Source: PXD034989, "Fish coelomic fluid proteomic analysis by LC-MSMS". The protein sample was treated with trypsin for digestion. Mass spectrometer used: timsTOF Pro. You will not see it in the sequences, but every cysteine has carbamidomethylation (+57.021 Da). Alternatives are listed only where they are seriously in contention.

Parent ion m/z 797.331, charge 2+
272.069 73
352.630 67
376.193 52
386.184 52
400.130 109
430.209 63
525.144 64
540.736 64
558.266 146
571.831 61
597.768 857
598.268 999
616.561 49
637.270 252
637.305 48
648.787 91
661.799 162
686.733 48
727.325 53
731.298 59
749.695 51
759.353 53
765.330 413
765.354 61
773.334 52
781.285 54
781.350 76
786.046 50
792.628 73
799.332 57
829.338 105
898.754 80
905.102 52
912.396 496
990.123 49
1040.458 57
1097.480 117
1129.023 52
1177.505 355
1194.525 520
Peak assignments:
- b2, 272.069
- y4, 376.193
- b3, 400.130
- internal-PGQF, 430.209
- y10-NH3 2+, 540.736
- internal-PGQFQ, 558.266
- y11 2+, 597.768
- y11 2+ M+1, 598.268
- y6, 637.270
- y12 2+, 661.799
- y7, 765.330
- b7, 829.338
- y8, 912.396
- y9, 1040.458
- y10, 1097.480
- y11-NH3, 1177.505
- y11, 1194.525
Suggested sequence: (pyro)-QCQPGQFQCTSGGR
Confidence: 99%
Competing matches: n/a
Modifications: cyclisation to pyroglutamate on the N-terminus; Formula: C63H96N22O23S2; Calculated monoisotopic mass: 1592.6460 Da; Bonds covered: 8 of 13; Precursor neutral mass: 1592.647 Da; Order taken from the database: Q1-C2, C9-T10, S11-R14